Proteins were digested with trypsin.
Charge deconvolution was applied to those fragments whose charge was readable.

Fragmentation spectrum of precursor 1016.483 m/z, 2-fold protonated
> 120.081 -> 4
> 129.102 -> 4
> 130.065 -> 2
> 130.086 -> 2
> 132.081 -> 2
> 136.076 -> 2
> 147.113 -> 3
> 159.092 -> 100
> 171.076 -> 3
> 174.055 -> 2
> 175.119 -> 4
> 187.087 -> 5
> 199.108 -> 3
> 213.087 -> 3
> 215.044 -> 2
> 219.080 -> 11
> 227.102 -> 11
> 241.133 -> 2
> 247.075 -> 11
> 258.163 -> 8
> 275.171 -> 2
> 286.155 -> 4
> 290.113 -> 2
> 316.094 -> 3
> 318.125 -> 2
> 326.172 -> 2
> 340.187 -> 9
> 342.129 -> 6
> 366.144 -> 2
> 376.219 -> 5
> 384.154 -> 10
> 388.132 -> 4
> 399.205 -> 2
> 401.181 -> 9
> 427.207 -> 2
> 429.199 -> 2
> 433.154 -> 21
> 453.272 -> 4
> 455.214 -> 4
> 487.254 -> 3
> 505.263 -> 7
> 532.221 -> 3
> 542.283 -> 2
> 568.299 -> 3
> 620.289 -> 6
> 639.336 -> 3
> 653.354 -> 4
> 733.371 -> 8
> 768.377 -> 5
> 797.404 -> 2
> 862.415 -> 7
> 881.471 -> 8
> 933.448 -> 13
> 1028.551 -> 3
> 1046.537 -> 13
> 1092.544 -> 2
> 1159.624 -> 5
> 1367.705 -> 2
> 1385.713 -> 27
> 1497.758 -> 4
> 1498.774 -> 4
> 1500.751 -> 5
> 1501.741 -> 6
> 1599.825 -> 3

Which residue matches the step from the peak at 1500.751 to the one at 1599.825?
Here the gap is 99.074, a match for valine (V) with its residue mass of 99.068.

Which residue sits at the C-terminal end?
K (lysine).

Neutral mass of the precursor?
The neutral mass is 2030.951 Da, from (m/z − 1.00728) × 2.

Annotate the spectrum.
147.11: y1 +K
275.17: y2 +Q
376.22: y3 +T
505.26: y4 +E
620.29: y5 +D
733.37: y6 +L
862.42: y7 +E
933.45: y8 +A
1046.54: y9 +L
1159.62: y10 +I
1385.71: y12 +PE
1500.75: y13 +D
1599.83: y14 +V
247.08: b2 +DM
433.15: b3 +W
532.22: b4 +V
129.10: y1-H2O
130.09: y1-NH3
487.25: y4-H2O
1367.71: y12-H2O
219.08: a2
199.11: internal PE-CO
213.09: internal DP
227.10: internal PE
286.16: internal WV
318.13: internal MW
340.19: internal PEI
342.13: internal DPE
401.18: internal WVD
429.20: internal AELD
453.27: internal PEIL
455.21: internal DPEI
653.35: internal PEILAE
159.09: Imm-W

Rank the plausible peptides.
DMWVDPEILAELDETQK, 0.99

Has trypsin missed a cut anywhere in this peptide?
No, none.

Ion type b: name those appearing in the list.
b2, b3 and b4.

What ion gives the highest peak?
That peak, m/z 159.092, is Imm-W: the immonium ion of tryptophan.